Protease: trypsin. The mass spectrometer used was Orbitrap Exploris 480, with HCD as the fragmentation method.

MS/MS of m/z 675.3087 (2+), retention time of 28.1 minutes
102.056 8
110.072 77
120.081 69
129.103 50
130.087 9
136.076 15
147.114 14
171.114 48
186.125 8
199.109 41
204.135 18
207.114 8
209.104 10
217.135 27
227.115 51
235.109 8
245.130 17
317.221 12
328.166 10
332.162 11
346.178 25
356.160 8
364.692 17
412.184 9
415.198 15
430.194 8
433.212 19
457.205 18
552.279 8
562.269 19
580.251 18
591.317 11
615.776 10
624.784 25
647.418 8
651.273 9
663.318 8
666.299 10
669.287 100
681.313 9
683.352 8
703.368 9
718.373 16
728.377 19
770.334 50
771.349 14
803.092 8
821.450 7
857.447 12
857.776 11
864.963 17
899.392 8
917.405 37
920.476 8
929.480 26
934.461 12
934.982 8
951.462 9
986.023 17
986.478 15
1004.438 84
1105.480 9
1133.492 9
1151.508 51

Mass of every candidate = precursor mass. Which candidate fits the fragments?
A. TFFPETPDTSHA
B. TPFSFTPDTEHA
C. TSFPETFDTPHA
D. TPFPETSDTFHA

TPFSFTPDTEHA, candidate B.

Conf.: very high, 99%
Matched peaks:
ion	m/z
Imm-E	102.056
Imm-H	110.072
Imm-F	120.081
a2	171.114
b2	199.109
internal FS-CO	207.114
y2-H2O	209.104
internal PF-CO	217.135
y2	227.115
internal FS	235.109
internal PF	245.130
b3-H2O	328.166
internal PFS	332.162
b3	346.178
y3	356.160
b4-H2O	415.198
b4	433.212
y4	457.205
b5-H2O	562.269
y11-H2O^2	615.776
y11^2	624.784
y6-H2O	651.273
b6-H2O	663.318
precursor-H2O^2	666.299
y6	669.287
y7	770.334
y8-H2O	899.392
y8	917.405
y9	1004.438
b10-H2O	1105.480
y10-H2O	1133.492
y10	1151.508
Likely interfering peptide: KYDLAHIESGAIFREHIGGGTELGK (4+, m/z 675.36): y1 147.114, y2 204.135, y3 317.221, b5 591.317, y8 718.373, b6 728.377